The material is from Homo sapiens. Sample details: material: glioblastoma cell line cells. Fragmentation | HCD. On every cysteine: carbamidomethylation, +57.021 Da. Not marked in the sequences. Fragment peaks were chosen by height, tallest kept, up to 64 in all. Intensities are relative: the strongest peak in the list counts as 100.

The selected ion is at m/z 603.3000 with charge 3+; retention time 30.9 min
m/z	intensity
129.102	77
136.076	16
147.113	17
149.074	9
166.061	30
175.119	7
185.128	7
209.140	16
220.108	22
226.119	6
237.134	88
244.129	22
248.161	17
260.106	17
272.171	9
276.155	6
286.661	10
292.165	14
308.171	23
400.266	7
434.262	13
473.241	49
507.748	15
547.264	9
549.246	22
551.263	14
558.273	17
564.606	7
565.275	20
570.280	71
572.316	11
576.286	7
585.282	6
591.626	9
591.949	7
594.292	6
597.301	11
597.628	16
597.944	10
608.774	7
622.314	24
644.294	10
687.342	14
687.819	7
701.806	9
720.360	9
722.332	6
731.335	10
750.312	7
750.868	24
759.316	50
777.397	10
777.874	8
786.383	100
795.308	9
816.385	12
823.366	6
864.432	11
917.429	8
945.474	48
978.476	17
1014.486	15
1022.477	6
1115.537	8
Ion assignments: 129.102 is y1-H2O, 147.113 is y1, 209.140 is a2, 237.134 is b2, 244.129 is internal DK, 248.161 is y2, 308.171 is b3, 434.262 is y4, 507.748 is b10-NH3++, 547.264 is b6-H2O, 558.273 is y10++, 565.275 is b6, 570.280 is y16+++, 597.301 is precursor-H2O+++, 597.628 is precursor-NH3+++, 622.314 is y11++, 687.819 is b13++, 722.332 is b14-H2O++, 731.335 is b14++, 750.868 is y14++, 777.397 is y7, 777.874 is y15-NH3++, 786.383 is y15++, 864.432 is y8, 978.476 is y9, 1014.486 is b10-NH3, 1115.537 is y10
ID: VHAAADKHNSVEDSVTK
P(correct): 0.90
Alternatives: none
Elemental formula: C75H122N24O28
Theoretical neutral mass: 1806.8860 Da
Cleavages seen: 12 of 16
Taxon: Homo sapiens
Precursor neutral mass: 1806.878 Da